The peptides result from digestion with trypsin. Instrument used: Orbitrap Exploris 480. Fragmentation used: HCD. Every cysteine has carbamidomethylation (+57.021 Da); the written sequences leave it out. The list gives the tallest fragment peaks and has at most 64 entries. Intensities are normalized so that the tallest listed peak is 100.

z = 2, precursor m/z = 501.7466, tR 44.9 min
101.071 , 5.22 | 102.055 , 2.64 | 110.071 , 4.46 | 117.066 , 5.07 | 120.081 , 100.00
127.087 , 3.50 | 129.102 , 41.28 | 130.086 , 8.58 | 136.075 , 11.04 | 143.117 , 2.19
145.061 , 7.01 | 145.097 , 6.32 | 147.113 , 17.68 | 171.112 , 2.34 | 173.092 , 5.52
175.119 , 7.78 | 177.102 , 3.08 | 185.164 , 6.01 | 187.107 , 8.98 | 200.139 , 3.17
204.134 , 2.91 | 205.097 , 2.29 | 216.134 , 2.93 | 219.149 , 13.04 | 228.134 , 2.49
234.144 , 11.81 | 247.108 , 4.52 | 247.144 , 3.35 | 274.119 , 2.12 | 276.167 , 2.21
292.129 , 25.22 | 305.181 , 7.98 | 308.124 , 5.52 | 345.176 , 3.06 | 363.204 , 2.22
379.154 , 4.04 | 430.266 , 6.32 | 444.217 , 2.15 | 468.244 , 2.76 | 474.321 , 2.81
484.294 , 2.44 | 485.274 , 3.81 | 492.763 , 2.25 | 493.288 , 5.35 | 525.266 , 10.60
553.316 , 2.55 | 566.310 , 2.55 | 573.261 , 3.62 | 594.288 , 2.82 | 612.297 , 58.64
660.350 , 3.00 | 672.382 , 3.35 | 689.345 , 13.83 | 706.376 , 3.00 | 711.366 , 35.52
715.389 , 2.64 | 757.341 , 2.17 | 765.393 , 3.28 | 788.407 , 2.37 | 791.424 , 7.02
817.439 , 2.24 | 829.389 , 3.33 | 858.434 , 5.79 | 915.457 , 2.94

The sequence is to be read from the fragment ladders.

Precursor (2+) at m/z 501.7466: neutral mass 1001.479 Da.

y series | from C-terminus | start H2O + H+ (19.018):
y1 147.113: +128.095 = K
y2 234.144: +87.031 = S
y3 305.181: +71.037 = A
y4 468.244: +163.063 = Y
y5 525.266: +57.022 = G
y6 612.297: +87.031 = S
y7 711.366: +99.069 = V
y8 858.434: +147.068 = F
y9 915.457: +57.023 = G
Beyond the last y ion, up to the whole peptide (MH+): 87.03 = S

The b ladder begins at 1.007 (a proton) and is read from the N-terminus:
b2 145.061: +144.054 = possibly G + S
b3 292.129: +147.068 = F

So the match is SGFVSGYASK, and its mass works out to 1001.482 Da.

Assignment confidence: 99%
Identified fragments: 117.066: a2; 120.081: imm. F; 129.102: y1-H2O; 130.086: y1-NH3; 136.075: imm. Y; 145.061: b2; 147.113: y1; 177.102: internal GF-CO; 187.107: internal VS; 205.097: internal GF; 216.134: y2-H2O; 219.149: internal FV-CO; 234.144: y2; 247.144: internal FV; 274.119: b3-H2O; 292.129: b3; 305.181: y3; 308.124: internal SGY; 468.244: y4; 525.266: y5; 594.288: y6-H2O; 612.297: y6; 711.366: y7; 858.434: y8; 915.457: y9